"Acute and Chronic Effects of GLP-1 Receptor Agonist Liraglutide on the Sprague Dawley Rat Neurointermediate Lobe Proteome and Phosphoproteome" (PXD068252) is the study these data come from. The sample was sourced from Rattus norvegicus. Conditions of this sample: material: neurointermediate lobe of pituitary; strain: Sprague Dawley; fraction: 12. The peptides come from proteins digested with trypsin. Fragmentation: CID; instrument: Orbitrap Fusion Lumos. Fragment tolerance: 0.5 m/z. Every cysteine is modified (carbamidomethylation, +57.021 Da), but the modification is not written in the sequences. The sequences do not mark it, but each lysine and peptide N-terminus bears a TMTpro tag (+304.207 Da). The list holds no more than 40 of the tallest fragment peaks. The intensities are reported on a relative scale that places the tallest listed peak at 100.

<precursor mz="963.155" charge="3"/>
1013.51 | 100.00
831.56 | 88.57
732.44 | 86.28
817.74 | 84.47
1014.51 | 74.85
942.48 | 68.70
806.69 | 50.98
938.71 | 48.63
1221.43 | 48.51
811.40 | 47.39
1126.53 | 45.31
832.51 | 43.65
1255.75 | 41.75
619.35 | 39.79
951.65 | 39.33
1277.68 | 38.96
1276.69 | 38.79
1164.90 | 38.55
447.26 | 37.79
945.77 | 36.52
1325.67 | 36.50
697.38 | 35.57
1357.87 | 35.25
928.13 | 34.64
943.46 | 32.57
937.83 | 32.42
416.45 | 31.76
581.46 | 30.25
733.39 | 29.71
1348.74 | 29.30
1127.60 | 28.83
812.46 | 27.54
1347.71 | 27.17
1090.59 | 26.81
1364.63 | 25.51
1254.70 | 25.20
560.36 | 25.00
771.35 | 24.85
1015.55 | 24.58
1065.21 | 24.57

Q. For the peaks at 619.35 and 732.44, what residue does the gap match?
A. The step is 113.09; leucine or isoleucine (L/I) has residue mass 113.08 and matches it.

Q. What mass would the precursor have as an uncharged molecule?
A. 2886.443 Da, i.e. (m/z − 1.00728) × 3.

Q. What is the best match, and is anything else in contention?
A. ENALVQMADASQAQIAMNHLSGQR, 99%

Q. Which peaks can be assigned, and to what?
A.
  447.26 y4
  560.36 y5
  619.35 b3
  697.38 y6
  732.44 b4
  733.39 b4 M+1
  771.35 y14++
  806.69 y15++
  811.40 y7
  812.46 y7 M+1
  817.74 b13++
  831.56 b5
  832.51 b5 M+1
  937.83 b15++
  942.48 y8
  943.46 y8 M+1
  1013.51 y9
  1014.51 y9 M+1
  1090.59 b7
  1126.53 y10
  1127.60 y10 M+1
  1164.90 b19++
  1221.43 b20++
  1254.70 y11
  1255.75 b21-H2O++
  1276.69 b9
  1277.68 b9 M+1
  1325.67 y12
  1347.71 b10

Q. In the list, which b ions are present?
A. b3, b4, b5, b7, b9, b10, b13, b15, b19 and b20.

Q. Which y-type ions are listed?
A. y4, y5, y6, y7, y8, y9, y10, y11, y12, y14 and y15.

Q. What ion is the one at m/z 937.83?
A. m/z 937.83 is due to b15++, that is, the first 15 residues (ENALVQMADASQAQI), charge 2+.